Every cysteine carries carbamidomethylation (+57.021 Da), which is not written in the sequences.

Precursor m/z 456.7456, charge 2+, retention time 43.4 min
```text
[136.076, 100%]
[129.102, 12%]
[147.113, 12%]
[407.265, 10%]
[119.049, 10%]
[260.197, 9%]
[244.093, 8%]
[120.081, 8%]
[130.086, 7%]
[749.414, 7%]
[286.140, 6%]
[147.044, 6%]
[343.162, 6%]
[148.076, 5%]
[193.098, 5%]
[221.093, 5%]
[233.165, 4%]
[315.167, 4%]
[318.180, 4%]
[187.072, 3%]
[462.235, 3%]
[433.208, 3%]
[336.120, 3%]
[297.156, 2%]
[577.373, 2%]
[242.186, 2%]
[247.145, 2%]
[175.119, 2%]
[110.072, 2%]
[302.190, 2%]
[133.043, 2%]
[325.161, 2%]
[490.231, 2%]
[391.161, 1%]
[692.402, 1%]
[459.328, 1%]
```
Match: YGDAVFLK (very strong)
Chemical formula: C44H65N9O12 | Calculated mass: 911.4753 Da | Bond coverage: 6 of 7 | Source protein: Thioredoxin domain-containing protein (PTTT1_LOCUS14042, A0A8J9X0Y8)
Peak identities:
```text
[136.076, 100%] "imm. Y"
[129.102, 12%] "y1-H2O"
[147.113, 12%] "y1"
[407.265, 10%] "y3"
[119.049, 10%] "unassigned"
[260.197, 9%] "y2"
[244.093, 8%] "int. GDA"
[120.081, 8%] "imm. F"
[130.086, 7%] "y1-NH3"
[749.414, 7%] "y7"
[286.140, 6%] "int. DAV"
[147.044, 6%] "unassigned"
[343.162, 6%] "int. GDAV"
[148.076, 5%] "unassigned"
[193.098, 5%] "a2"
[221.093, 5%] "b2"
[233.165, 4%] "unassigned"
[315.167, 4%] "unassigned"
[318.180, 4%] "int. AVF"
[187.072, 3%] "int. DA"
[462.235, 3%] "unassigned"
[433.208, 3%] "int. DAVF"
[336.120, 3%] "b3"
[297.156, 2%] "unassigned"
[577.373, 2%] "y5"
[242.186, 2%] "y2-H2O"
[247.145, 2%] "int. VF"
[175.119, 2%] "unassigned"
[110.072, 2%] "unassigned"
[302.190, 2%] "unassigned"
[133.043, 2%] "unassigned"
[325.161, 2%] "unassigned"
[490.231, 2%] "unassigned"
[391.161, 1%] "unassigned"
[692.402, 1%] "y6"
[459.328, 1%] "unassigned"
```

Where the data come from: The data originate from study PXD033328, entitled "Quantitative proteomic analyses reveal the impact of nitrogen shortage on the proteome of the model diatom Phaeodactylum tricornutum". Material from Phaeodactylum tricornutum was analysed. 20 µg protein stacked in NuPAGE gel, in-gel trypsin digestion, tip-based strong cation exchange into 4 fractions, C18 desalting; nanoLC (Reprosil C18, 140 min gradient) on Q Exactive HF, data-dependent MS/MS. The sample: strain: Pt1 CCMP2561; material: cells; time: 7 days. The sample was digested using trypsin. Acquisition: HCD on Q Exactive HF.